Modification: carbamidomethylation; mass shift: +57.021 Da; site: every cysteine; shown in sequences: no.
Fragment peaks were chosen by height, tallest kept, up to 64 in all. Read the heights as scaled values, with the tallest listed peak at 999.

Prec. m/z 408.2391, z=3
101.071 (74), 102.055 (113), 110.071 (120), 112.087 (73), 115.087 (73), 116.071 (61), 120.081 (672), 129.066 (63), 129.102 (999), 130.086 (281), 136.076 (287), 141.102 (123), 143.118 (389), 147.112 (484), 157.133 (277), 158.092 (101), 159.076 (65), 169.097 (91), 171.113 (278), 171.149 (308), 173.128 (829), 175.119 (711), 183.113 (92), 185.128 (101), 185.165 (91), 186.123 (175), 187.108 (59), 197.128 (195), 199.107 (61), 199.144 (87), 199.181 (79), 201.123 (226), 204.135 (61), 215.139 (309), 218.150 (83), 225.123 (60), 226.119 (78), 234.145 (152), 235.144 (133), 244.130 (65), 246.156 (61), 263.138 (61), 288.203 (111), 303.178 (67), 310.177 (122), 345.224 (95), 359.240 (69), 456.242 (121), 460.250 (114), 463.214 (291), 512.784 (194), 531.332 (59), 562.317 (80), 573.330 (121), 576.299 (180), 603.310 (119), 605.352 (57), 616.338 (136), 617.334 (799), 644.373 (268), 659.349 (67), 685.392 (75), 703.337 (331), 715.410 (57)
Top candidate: VVLGAHN(deam)LSRR, probability 0.65
Precursor neutral mass: 1221.695 Da
Peaks accounted for: y1+ at 175.119; a2+ at 171.149; y9++ at 512.784; y8++ at 456.242; imm. H at 110.071; y1-NH3+ at 158.092; b2+ at 199.144; y10++ at 562.317; imm. R-NH3 at 112.087; y4+ at 531.332

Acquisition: The sample is from Homo sapiens. Dental calculus (5–10 mg) demineralized in 0.5 M EDTA, lysed in SDS/DTT buffer, FASP with urea washes, iodoacetamide alkylation, overnight trypsin digestion, C18 StageTip cleanup; label-free LC-MS/MS on a Q Exactive HF-X. The sample: material: dental calculus; extract: EDTA demineralization, FASP tryptic digest. Cleavage enzyme: trypsin.